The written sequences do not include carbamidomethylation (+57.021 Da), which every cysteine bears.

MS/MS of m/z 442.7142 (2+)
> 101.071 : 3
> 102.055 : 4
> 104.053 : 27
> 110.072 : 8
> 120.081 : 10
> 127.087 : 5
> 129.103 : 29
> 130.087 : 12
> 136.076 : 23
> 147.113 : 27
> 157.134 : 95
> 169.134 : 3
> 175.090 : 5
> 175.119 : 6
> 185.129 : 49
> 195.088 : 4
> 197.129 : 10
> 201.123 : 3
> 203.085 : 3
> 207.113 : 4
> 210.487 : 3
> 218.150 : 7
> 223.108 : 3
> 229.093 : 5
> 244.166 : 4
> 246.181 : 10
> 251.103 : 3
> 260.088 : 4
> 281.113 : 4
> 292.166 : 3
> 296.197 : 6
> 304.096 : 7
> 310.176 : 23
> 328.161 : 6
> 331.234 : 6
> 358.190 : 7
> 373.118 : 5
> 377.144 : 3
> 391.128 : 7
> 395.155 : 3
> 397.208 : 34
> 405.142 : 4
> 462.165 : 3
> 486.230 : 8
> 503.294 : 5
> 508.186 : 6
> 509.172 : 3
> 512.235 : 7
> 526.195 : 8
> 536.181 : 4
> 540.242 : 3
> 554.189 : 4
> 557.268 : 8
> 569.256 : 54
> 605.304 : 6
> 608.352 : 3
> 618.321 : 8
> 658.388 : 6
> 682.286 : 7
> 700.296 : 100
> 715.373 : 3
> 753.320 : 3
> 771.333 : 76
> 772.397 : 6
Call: LAMGDSYK, near certain
Mods: none
Elemental formula: C38H61N9O13S
Error: +3.3 ppm
Matched intensity: 74%
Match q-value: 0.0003
Protein: beta-N-acetylhexosaminidase (LOC116300351, A0A6P8IF06)
Residues: 467-474
Observed mass: 883.414 Da
Order taken from the database: none
Peak identities:
ion	m/z
imm(M)	104.053
y1-H2O+	129.103
y1-NH3+	130.087
imm(Y)	136.076
y1+	147.113
a2+	157.134
int. AM-CO	175.090
b2+	185.129
int. AM	203.085
int. SY-CO	223.108
int. SY	251.103
int. GDS	260.088
y2-H2O+	292.166
int. MGD	304.096
y2+	310.176
int. MGDS	391.128
y3+	397.208
y4+	512.235
y5+	569.256
y6-H2O+	682.286
y6+	700.296
y7-H2O+	753.320
y7+	771.333

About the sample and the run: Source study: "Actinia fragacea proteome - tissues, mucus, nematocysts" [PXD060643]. Biological source: Actinia fragacea. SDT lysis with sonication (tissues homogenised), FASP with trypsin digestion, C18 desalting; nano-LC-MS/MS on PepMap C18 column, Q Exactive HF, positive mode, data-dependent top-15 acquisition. Sample details: extract: SDT buffer protein extract, trypsin digest. The digest was prepared with trypsin. Spectra were recorded on Q Exactive HF using HCD fragmentation.